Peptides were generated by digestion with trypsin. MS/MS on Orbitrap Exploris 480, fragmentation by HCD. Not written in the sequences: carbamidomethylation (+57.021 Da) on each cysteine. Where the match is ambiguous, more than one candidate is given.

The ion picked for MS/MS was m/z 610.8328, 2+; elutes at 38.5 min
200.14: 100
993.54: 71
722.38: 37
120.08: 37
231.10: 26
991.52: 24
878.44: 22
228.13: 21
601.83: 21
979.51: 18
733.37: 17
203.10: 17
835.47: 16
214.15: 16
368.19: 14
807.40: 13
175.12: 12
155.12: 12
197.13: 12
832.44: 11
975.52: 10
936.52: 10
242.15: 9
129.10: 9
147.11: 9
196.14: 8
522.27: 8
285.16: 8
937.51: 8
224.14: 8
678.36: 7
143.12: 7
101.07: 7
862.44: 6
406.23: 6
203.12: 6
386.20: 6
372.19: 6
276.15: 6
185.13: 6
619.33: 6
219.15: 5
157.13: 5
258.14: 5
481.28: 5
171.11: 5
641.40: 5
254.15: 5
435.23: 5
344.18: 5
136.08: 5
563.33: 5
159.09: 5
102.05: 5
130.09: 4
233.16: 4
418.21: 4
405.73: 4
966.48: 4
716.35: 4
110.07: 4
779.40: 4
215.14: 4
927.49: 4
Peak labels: {"147.11": "y1 +K", "276.15": "y2 +E", "619.33": "y5 +TLQ(deam)", "733.37": "y6 +N", "832.44": "y7 +V", "979.51": "y8 +F", "242.15": "b2 +QL", "129.10": "y1-H2O", "130.09": "y1-NH3", "258.14": "y2-H2O", "716.35": "y6-NH3", "224.14": "b2-H2O", "372.19": "b3-NH3", "927.49": "b8-H2O", "101.07": "a1", "214.15": "a2", "601.83": "prec-H2O 2+", "344.18": "int TLQ(deam)", "102.05": "imm. E", "120.08": "imm. F"}
Peptide call: QLFVNTLQ(deam)EK (70%); else QLFVN(deam)TLQEK (10%)
Precursor neutral mass: 1219.651 Da